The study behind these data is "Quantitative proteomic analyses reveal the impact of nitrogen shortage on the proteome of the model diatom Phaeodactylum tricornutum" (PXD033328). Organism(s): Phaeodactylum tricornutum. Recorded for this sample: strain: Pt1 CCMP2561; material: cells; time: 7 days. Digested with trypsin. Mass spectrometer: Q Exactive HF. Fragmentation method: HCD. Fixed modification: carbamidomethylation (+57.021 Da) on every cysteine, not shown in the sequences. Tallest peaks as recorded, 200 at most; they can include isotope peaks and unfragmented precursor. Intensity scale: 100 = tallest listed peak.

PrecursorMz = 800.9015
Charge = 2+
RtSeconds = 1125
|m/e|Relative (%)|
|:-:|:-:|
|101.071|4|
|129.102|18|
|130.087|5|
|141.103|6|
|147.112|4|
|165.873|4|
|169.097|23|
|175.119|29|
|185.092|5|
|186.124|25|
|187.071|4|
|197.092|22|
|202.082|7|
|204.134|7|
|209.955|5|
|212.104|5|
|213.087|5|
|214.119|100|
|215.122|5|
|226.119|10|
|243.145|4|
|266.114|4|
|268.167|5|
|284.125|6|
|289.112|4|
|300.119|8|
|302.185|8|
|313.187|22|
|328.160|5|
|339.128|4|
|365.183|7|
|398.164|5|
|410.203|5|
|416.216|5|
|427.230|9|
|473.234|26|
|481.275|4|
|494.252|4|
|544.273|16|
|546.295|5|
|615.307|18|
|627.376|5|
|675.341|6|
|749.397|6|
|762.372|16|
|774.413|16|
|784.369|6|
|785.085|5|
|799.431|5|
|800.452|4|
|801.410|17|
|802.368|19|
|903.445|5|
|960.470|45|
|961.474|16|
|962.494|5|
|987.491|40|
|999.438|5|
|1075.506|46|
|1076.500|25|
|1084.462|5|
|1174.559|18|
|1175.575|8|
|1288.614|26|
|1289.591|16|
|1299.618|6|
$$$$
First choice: VNVNVDGEVENKER [almost certain]
Chemical formula: C65H109N21O26
Theoretical neutral mass: 1599.7853 Da
Share of listed intensity explained: 52%
Protein's organism: Phaeodactylum tricornutum
Measured neutral mass: 1599.788 Da
Residues the ladder does not order: V1-N2, N11-E13
What each peak is: y1 175.119, y4 546.295, y5 675.341, y6 774.413, y7 903.445, y8 960.470, y9 1075.506, y10 1174.559, y11 1288.614, b2 214.119, b3 313.187, b4 427.230, b2-NH3 197.092, b4-NH3 410.203, a2 186.124, GE internal 187.071, NK internal 243.145, NVN internal 328.160, b2+i 215.122, y8+i 961.474, y9+i 1076.500